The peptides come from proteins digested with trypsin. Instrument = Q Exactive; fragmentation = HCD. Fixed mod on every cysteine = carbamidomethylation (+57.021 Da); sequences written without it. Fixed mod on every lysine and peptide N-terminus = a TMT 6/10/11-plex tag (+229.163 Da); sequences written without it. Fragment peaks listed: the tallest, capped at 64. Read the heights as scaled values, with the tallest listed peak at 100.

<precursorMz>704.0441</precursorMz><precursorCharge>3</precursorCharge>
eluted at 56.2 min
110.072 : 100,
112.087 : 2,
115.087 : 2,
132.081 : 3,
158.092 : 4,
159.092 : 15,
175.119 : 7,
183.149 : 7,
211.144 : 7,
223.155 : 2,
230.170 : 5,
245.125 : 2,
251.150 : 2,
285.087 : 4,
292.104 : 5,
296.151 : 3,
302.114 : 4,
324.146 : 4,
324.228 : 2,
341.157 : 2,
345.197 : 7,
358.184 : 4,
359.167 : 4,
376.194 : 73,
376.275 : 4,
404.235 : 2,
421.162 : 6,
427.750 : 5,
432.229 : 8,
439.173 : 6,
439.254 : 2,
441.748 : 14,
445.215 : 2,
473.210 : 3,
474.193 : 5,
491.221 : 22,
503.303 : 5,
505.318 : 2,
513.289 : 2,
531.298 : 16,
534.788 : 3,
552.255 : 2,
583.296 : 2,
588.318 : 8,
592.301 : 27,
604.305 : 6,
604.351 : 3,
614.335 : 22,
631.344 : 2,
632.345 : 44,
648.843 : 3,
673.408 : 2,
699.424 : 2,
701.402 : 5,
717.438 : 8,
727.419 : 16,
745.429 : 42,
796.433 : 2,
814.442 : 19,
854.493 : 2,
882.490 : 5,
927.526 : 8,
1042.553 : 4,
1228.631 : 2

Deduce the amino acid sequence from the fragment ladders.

Converting the precursor at m/z 704.0441 (3+) to neutral mass gives 2109.110 Da.

y series from the C-terminal end, starting value H2O + H+ (19.018):
y1 175.119: +156.101 = R
y 376.194: +201.075 = a gap that could be N + S
y 491.221: +115.027 = D
y 604.305: +113.084 = L/I
y 814.442: +210.137 = a gap that could be L/I + P
y 927.526: +113.084 = L/I
y 1042.553: +115.027 = D
y 1228.631: +186.078 = W
Taking the last y ion from MH+ leaves 881.49 = a gap (residues unknown)

b ladder (N-terminus first), start = proton (1.007):
b1 345.197: +344.190 = D with the terminal +229.16
b2 432.229: +87.032 = S
b3 531.298: +99.069 = V
b4 632.345: +101.047 = T
b5 745.429: +113.084 = L/I
b6 882.490: +137.061 = H

Reading, N- to C-terminus: DSVTLHWDL[gap 210.137]LD[gap 201.075]R (unresolved stretches are given as masses). Read L as L or I.

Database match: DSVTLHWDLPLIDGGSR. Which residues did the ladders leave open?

210.137 = PL (calculated 210.137)
201.075 = GGS (calculated 201.075)
The peptide's calculated mass is 2109.106 Da.

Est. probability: 0.99
Labelled peaks:
* 110.072 = imm H
* 376.194 = y_4
* 632.345 = b_4
* 745.429 = b_5
* 592.301 = b_8++
* 614.335 = b_4-H2O
* 491.221 = y_5
* 814.442 = y_8
* 727.419 = b_5-H2O
* 531.298 = b_3
* 159.092 = imm W
* 441.748 = b_6++
* 432.229 = b_2
* 927.526 = y_9
* 717.438 = a_5
* 175.119 = y_1
* 183.149 = internal LP-CO
* 211.144 = internal LP
* 345.197 = b_1
* 439.173 = internal HWD
* 604.305 = y_6
* 503.303 = a_3
* 474.193 = y_5-NH3
* 882.490 = b_6
* 230.170 = intact tag
* 324.146 = internal HW
* 359.167 = y_4-NH3
* 158.092 = y_1-NH3
* 1042.553 = y_10
* 358.184 = y_4-H2O
* 302.114 = internal WD
* 604.351 = a_4
* 473.210 = y_5-H2O
* 648.843 = b_9++
* 534.788 = b_7++
* 296.151 = internal HW-CO
* 251.150 = internal LH
* 245.125 = y_2-NH3
* 854.493 = a_6
* 513.289 = b_3-H2O
* 112.087 = imm R-NH3
* 223.155 = internal LH-CO
* 796.433 = y_8-H2O
* 439.254 = internal DLPL
* 1228.631 = y_11
* 404.235 = a_2
* 583.296 = b_8-H2O++
* 552.255 = internal LHWD
* 324.228 = internal LPL